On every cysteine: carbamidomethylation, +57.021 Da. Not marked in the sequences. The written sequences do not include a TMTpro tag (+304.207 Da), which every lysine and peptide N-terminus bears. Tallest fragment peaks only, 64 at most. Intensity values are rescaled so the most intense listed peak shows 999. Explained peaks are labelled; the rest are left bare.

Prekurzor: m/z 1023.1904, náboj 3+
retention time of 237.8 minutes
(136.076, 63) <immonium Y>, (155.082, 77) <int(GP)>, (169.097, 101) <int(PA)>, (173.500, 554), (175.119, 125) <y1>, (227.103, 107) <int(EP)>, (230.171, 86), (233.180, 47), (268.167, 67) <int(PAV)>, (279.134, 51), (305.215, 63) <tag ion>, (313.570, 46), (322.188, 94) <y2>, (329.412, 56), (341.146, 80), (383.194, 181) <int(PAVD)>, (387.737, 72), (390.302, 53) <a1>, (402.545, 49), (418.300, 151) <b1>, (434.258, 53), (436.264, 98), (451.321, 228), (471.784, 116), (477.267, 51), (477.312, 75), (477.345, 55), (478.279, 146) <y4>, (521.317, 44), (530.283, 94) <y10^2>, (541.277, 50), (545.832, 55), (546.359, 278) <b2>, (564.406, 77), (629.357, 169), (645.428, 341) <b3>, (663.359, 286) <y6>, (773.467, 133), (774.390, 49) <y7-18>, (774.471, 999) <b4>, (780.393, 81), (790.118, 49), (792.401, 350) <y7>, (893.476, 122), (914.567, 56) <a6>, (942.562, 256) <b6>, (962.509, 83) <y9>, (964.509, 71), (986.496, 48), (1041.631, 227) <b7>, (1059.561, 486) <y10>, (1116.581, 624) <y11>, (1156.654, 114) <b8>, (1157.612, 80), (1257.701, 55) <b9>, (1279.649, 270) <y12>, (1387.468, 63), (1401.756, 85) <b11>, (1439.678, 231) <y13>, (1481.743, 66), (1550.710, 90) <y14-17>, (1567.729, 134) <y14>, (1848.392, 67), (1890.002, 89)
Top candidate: LQVEPAVDTSGVQCYGPGIEGQGVFR
Confidence in the match: high, 99%
Modified residues: only the fixed ones
Formula: C128[13C]7H212N34[15N]2O43S
Monoisotopic mass: 3066.5405 Da
Precursor mass error: +2.9 ppm
Protein: Filamin-A (Flna, Q8BTM8)
Location: 1247-1272
Protein's organism: Mus musculus
Precursor neutral mass: 3066.549 Da
Residues whose order the peaks leave open: P5-A6, S10-G11, G18-I19, G21-Q22, G23-V24

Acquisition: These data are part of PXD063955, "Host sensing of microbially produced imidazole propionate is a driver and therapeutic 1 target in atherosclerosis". Biological source: Mus musculus. The protein sample was treated with trypsin for digestion. How were the spectra acquired? On Orbitrap Fusion, using HCD.